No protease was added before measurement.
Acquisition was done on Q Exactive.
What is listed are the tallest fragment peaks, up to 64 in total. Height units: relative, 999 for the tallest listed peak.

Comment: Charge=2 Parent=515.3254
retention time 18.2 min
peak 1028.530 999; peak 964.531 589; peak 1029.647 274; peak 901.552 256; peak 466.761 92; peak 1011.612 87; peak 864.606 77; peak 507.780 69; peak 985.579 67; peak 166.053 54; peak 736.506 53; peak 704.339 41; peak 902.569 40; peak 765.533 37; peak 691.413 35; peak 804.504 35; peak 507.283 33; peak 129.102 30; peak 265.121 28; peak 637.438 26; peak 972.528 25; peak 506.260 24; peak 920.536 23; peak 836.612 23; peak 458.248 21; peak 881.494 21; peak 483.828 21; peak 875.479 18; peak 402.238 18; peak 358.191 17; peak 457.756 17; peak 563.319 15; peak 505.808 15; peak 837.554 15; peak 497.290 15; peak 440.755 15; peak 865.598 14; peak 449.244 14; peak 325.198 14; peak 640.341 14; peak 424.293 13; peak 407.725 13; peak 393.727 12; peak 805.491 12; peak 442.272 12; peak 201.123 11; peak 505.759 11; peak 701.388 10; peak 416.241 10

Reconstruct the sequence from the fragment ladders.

For the precursor at m/z 515.3254 in charge state 2+, the neutral mass is 1028.636 Da.

The y series goes from the C-terminus, and its starting value is water plus a proton (19.018):
y1 166.053: +147.035 = M(+15.99)
y2 265.121: +99.068 = V
y? 563.319: +298.198 = unidentified residues
y? 691.413: +128.094 = K
y? 804.504: +113.091 = L/I
y? 901.552: +97.048 = P
Delta (MH+ - last y): 128.09 = K

With a proton (1.007) as the starting point, the b ladder from the N-terminus reads:
b? 765.533: +764.526 = unidentified residues
b? 864.606: +99.073 = V
Difference between MH+ less water and the last b ion: 147.03 = M(+15.99)

Reading, N- to C-terminus: KPLK{298.198}VM[+15.9949] (unresolved stretches are given as masses). L = Leu or Ile.

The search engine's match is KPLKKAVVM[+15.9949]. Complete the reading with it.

KAV weighs 298.200, for the gap of 298.198.
The peptide's calculated mass is 1028.642 Da.

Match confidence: probable, 90%
Peak assignments:
166.053	y1
201.123	y2-CH4SO
265.121	y2
424.293	b8-NH3++
563.319	y5
691.413	y6
765.533	b7
804.504	y7
836.612	a8
837.554	y8-CH4SO
864.606	b8
901.552	y8
1029.647	precursor